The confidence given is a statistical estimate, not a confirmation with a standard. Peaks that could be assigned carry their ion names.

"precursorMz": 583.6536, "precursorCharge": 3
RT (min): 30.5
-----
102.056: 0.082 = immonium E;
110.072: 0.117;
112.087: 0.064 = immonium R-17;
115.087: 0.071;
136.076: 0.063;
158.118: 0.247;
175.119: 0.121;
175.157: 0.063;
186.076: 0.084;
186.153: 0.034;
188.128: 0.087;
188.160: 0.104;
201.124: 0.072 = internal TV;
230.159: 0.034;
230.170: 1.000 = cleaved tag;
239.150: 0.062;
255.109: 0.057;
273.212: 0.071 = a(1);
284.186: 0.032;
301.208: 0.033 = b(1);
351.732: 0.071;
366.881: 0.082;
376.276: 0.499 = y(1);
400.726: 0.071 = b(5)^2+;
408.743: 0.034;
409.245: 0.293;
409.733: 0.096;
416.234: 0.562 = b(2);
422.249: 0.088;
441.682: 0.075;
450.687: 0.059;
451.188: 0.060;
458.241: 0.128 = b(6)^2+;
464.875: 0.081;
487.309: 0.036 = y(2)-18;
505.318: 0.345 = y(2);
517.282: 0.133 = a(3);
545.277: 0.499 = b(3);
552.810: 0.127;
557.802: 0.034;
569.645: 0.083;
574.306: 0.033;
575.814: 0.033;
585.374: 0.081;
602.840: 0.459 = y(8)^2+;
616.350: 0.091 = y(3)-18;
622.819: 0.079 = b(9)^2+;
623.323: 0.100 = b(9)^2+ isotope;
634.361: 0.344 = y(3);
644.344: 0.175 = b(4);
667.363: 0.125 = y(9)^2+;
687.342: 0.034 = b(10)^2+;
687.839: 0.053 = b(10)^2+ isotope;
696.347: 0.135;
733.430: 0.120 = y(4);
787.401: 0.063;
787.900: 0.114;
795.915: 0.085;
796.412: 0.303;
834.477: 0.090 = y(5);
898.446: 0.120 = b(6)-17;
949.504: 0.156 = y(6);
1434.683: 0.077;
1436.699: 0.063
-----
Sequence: (tmt)-ADEVRDTVEEK(tmt) (very strong)
Elemental formula: C68[13C]8H127N17[15N]2O27
Monoisotopic mass: 1747.9358 Da
Precursor mass error: +1.8 ppm
Matched intensity: 62%
Backbone bonds with an ion: 10 of 10
Protein match: BRCA1-associated protein (Brap, Q99MP8)
Position in protein: 81-91
Protein's organism: Mus musculus

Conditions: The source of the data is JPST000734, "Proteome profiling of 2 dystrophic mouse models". Source species: Mus musculus. Experimental condition: strain: C57BL/6 background; material: tibialis anterior muscle; health: mixed: healthy and Duchenne muscular dystrophy models; multiplexed genotypes: wild type, mdx, mdx52 (3 mice each); fraction: IEF fraction 27. Digested with trypsin. Setup: Q Exactive, HCD.